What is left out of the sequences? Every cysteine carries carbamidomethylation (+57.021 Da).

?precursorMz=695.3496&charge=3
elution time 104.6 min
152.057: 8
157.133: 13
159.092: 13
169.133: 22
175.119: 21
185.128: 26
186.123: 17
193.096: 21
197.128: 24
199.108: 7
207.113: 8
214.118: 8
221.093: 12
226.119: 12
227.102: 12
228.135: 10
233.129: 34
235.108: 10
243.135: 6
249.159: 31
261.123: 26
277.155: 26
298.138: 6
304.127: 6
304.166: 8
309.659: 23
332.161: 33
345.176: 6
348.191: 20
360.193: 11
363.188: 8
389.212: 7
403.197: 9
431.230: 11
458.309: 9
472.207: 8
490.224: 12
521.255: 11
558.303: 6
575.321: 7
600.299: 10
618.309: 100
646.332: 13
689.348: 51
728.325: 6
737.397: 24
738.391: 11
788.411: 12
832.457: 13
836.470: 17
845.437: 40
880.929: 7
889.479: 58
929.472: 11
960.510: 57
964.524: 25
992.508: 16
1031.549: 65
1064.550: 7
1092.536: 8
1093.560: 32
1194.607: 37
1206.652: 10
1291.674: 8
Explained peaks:
| m/z | ion |
|---|---|
| 363.188 | y3 |
| 521.255 | y5 |
| 618.309 | y6 |
| 309.659 | y6^2 |
| 689.348 | y7 |
| 345.176 | y7^2 |
| 788.411 | y8 |
| 845.437 | y9 |
| 992.508 | y10 |
| 277.155 | b2 |
| 348.191 | b3 |
| 575.321 | b5 |
| 929.472 | b9 |
| 1092.536 | b10 |
| 600.299 | y6-H2O |
| 249.159 | a2 |
| 226.119 | internal APG |
| 228.135 | internal GVA |
| 298.138 | internal PEA |
| 304.166 | internal FGV |
| 472.207 | internal PGTSE |
Rank 1: LYAINPEAGYFGVAPGTSEK
Assignment confidence: high
Also possible: none in contention
Modified residues: none
Calculated monoisotopic mass: 2083.0262 Da
Error: +0.4 ppm
Explained intensity: 35%
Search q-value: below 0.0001
Protein match: Phosphoenolpyruvate carboxykinase [GTP] (pckG, Q1LHC7)
Taxon: Cupriavidus metallidurans
Neutral mass: 2083.027 Da
Order not shown by the fragments: L1-Y2, I4-N5, P6-G9, G16-T17, S18-K20
Apparently also in the isolation window: IAIEQVSSQLFR, 2+, precursor 695.89. Ions: y1 175.119, b2 185.128, y6 737.397, y8 964.524, y9 1093.560, y10 1206.652

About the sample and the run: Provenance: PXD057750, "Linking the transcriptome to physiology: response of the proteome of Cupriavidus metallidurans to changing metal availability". The material is from Cupriavidus metallidurans CH34. The digest was prepared with trypsin. Instrument = Orbitrap Exploris 480; fragmentation = HCD.